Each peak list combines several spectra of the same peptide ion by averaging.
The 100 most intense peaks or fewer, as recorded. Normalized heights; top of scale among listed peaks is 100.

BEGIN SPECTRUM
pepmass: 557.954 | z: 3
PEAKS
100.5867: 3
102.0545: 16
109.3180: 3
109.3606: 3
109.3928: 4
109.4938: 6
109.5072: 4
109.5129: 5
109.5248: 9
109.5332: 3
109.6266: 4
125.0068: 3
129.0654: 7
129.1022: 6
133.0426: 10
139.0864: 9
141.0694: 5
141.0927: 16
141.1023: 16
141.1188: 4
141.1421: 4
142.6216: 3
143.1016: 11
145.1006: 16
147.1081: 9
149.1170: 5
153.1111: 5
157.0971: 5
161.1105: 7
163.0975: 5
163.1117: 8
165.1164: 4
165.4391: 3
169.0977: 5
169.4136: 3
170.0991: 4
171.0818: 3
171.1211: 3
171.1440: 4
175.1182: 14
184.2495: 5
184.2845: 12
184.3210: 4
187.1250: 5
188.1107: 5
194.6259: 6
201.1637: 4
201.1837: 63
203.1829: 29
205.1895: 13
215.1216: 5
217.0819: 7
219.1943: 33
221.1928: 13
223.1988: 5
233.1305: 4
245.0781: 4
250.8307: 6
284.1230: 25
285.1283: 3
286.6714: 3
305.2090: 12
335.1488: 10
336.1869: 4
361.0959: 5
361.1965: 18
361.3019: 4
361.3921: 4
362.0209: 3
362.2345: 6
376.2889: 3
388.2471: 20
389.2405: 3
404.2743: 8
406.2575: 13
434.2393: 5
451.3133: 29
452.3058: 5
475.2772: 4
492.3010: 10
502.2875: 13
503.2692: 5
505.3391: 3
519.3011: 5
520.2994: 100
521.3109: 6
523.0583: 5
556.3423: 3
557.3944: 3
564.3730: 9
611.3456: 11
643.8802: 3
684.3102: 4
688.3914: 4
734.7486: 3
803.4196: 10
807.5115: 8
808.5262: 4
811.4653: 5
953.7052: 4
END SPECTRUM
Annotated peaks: y1 +K(+304.21) at 451.31; y2 +C(+57.02) at 611.35; b1 +(+304.21)-T at 406.26; b2 +N at 520.30; b4 +PA at 688.39; b5 +D at 803.42; b2-H2O at 502.29; b2-NH3 at 503.27; a2 at 492.30; PAD internal at 284.12; immonium E at 102.05; immonium C(cam) at 133.04; whole tag at 305.21; PAD internal iso1 at 285.13; b2 iso1 at 521.31
Call: (+304.21)-TNPADEEC(+57.02)K(+304.21), near certain
Monoisotopic mass: 1670.8395 Da
Share of listed intensity explained: 30%
Protein match: Glyceraldehyde-3-phosphate dehydrogenase GAPB, chloroplastic (GAPB, P25857)
Position in protein: 436-444
Residues the ladder does not order: P3-A4

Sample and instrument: In terms of species, the sample is from Arabidopsis thaliana. MS2 fragmentation method: HCD.